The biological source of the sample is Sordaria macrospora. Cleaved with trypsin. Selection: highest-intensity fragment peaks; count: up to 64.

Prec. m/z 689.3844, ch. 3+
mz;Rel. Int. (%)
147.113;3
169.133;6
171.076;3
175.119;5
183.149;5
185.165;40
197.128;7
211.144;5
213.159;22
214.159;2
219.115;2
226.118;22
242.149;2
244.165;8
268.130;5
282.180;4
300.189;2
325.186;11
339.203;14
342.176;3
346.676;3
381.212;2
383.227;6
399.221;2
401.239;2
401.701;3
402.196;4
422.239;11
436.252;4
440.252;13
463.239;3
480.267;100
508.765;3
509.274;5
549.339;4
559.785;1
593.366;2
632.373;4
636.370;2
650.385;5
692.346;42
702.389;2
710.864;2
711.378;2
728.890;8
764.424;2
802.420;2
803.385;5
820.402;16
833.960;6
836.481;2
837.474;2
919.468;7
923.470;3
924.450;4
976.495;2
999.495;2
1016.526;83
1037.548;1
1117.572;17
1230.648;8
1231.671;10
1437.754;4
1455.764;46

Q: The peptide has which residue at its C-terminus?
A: R, that is, arginine.

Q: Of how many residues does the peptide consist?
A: Peptide length = 19 residues.

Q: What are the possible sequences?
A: {"IVSTPLPQLTPVQPDPHAR": "very strong"}

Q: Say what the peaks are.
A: y1 +R (175.119); y4 +PHA (480.267); y6 +PD (692.346); y6(2+) (346.676); y7 +Q (820.402); y8 +V (919.468); y9 +P (1016.526); y9(2+) (508.765); y10 +T (1117.572); y11 +L (1230.648); y13 +PQ (1455.764); b2 +IV (213.159); b3 +S (300.189); b4 +T (401.239); b8 (836.481); y4-NH3 (463.239); y7-NH3 (803.385); y7-H2O(2+) (401.701); y7-NH3(2+) (402.196); y9-NH3 (999.495); y13-H2O (1437.754); b3-H2O (282.180); b4-H2O (383.227); b6-H2O (593.366); a2 (185.165); internal PV-CO (169.133); internal PL-CO (183.149); internal PV (197.128); internal PL (211.144); internal PQ (226.118); internal QL (242.149); internal PVQ (325.186); internal LPQ (339.203); internal STPL (399.221); internal PVQP (422.239); internal PLPQ (436.252); internal PQLT (440.252); internal PLPQL (549.339); internal PQLTPV (636.370); internal PLPQLT (650.385)

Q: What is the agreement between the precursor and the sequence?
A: Calc. m/z 689.3846, error -0.3 ppm.